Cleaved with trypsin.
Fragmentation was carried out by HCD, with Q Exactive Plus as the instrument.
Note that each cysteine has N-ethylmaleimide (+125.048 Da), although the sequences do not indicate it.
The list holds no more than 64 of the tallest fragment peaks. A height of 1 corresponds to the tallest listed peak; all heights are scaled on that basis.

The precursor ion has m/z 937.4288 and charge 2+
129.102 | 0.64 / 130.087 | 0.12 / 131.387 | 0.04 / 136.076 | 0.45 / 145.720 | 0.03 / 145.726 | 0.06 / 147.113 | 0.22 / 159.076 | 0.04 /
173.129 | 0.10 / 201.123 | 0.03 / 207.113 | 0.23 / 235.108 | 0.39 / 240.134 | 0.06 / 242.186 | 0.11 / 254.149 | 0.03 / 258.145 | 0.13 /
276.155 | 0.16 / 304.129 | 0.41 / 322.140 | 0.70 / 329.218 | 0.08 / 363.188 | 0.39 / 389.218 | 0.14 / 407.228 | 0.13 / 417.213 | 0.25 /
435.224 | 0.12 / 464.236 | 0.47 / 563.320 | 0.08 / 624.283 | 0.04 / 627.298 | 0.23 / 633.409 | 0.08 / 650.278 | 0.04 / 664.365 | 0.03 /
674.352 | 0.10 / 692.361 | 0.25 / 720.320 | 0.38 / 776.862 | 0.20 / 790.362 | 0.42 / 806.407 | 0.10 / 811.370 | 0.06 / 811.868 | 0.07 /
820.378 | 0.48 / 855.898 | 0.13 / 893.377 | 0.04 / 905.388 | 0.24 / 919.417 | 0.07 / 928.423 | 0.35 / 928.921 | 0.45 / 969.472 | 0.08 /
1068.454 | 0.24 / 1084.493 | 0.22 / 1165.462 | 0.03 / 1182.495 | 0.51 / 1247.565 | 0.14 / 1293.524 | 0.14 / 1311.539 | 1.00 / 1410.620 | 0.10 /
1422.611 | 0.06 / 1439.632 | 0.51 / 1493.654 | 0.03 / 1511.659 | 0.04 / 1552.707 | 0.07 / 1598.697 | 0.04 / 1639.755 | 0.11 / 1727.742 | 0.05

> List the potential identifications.
YASLKENYDYYTSEK 99%

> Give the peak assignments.
1311.539 [y10], 322.140 [b3], 129.102 [y1-H2O], 1182.495 [y9], 1439.632 [y11], 820.378 [y13++], 464.236 [y4], 928.921 [prec-NH3++], 136.076 [immonium Y], 790.362 [y6], 304.129 [b3-H2O], 363.188 [y3], 235.108 [b2], 720.320 [y11++], 928.423 [prec-H2O++], 417.213 [b4-H2O], 692.361 [b6], 1068.454 [y8], 905.388 [y7], 207.113 [a2], 627.298 [y5], 1084.493 [b9], 147.113 [y1], 776.862 [y12++], 276.155 [y2], 1293.524 [y10-H2O], 1247.565 [b10], 407.228 [a4], 855.898 [y14++], 258.145 [y2-H2O], 130.087 [y1-NH3], 435.224 [b4], 242.186 [internal LK], 1639.755 [y13], 1410.620 [b11], 173.129 [internal SL-CO], 674.352 [b6-H2O], 806.407 [b7], 563.320 [b5], 969.472 [b8], 329.218 [internal SLK], 1552.707 [y12], 811.868 [y13-NH3++], 1422.611 [y11-NH3], 811.370 [y13-H2O++], 1727.742 [b14], 1511.659 [b12], 1598.697 [b13], 624.283 [b10++], 159.076 [internal AS], 1493.654 [b12-H2O], 1165.462 [y9-NH3], 664.365 [a6], 201.123 [internal SL]